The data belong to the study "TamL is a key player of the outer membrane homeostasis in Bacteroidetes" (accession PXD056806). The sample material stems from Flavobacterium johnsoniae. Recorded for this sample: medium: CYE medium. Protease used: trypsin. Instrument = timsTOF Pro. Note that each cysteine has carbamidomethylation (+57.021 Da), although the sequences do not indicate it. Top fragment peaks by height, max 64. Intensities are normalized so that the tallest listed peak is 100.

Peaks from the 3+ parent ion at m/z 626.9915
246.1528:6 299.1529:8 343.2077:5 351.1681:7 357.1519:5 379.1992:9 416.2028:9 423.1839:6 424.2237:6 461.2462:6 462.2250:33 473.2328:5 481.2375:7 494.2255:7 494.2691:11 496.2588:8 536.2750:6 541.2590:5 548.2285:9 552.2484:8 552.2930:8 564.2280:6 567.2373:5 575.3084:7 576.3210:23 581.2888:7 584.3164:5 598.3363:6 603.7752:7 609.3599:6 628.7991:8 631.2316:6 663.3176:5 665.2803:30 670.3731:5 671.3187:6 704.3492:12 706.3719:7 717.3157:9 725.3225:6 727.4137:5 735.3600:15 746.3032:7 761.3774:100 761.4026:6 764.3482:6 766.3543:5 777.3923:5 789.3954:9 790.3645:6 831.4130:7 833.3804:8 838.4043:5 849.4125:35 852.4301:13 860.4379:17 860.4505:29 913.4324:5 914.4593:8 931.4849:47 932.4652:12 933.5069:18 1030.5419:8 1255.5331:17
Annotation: {"y2": 246.15, "y4": 462.23, "y5": 575.31, "y6": 704.35, "y7": 761.38, "y8": 860.45, "y9": 931.48, "y10": 1030.54, "b5": 536.28, "b7": 735.36, "b8": 849.41, "y9-NH3": 914.46, "internal TYSA": 423.18}
Proposed peptide: AITYSAQNVAVGELSEAR - 0.99
Precursor mass error: +2.3 ppm
Matched intensity: 43%